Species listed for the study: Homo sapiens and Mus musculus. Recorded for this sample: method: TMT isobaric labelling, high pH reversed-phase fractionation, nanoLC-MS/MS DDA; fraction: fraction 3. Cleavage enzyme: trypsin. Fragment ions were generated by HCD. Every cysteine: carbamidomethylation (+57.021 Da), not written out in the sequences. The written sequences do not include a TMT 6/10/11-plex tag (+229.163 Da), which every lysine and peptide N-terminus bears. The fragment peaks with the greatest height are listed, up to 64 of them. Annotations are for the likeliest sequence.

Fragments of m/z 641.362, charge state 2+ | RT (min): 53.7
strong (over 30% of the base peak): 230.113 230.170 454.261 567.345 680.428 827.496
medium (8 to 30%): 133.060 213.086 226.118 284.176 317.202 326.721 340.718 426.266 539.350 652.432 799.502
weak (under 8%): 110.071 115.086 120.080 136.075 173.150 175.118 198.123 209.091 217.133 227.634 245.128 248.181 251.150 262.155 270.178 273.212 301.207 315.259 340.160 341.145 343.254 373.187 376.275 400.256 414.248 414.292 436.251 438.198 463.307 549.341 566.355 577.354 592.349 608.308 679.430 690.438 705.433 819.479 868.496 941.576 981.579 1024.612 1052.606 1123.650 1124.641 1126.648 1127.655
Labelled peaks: 133.06 [y1]; 230.11 [y2]; 317.20 [b1]; 454.26 [b2]; 567.35 [b3]; 680.43 [b4]; 340.72 [b4^2+]; 827.50 [b5]; 414.25 [b5^2+]; 1052.61 [b7]; 213.09 [y2-NH3]; 340.16 [y3-H2O]; 341.15 [y3-NH3]; 438.20 [y4-NH3]; 436.25 [b2-H2O]; 426.27 [a2]; 539.35 [a3]; 652.43 [a4]; 799.50 [a5]; 1024.61 [a7]; 198.12 [int PQ-CO]; 217.13 [int FP-CO]; 226.12 [int PQ]; 245.13 [int FP]; 251.15 [int HL]; 373.19 [int FPQ]; 110.07 [imm. H]; 120.08 [imm. F]; 230.17 [cleaved tag]
Plausible peptides:
- SHLIFPQPN - 50%
- SHIIFPQPN - 50%
The sequence fits with Ile and with Leu.
Precursor neutral mass: 1280.709 Da